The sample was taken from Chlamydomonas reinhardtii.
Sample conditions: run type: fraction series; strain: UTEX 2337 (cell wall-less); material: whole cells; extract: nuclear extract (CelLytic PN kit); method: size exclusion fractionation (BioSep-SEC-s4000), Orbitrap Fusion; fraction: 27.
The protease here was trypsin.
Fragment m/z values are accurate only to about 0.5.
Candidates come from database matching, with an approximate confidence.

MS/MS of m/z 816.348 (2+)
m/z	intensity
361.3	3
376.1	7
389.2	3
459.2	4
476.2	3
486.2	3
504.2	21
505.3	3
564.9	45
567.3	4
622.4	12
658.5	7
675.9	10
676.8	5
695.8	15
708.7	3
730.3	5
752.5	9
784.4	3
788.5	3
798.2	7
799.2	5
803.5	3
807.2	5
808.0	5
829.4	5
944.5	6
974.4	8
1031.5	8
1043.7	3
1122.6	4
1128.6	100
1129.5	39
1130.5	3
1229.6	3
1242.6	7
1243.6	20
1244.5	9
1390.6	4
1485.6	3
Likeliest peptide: GALFDPGPC[Carbamidomethyl]M[Oxidation]YMEK, 0.60; alternatively GALFDPGPC[Carbamidomethyl]MYM[Oxidation]EK, 0.40
Localization is not certain.
Measured neutral mass: 1630.681 Da
Annotated peaks for the leading candidate:
m/z 974.4: y7
m/z 1031.5: y8
m/z 1128.6: y9
m/z 564.9: y9++
m/z 1243.6: y10
m/z 622.4: y10++
m/z 1390.6: y11
m/z 695.8: y11++
m/z 752.5: y12++
m/z 504.2: b5
m/z 658.5: b7
m/z 1485.6: b13
m/z 486.2: b5-H2O
m/z 361.3: a4
m/z 505.3: b5 13C
m/z 1129.5: y9 13C
m/z 1244.5: y10 13C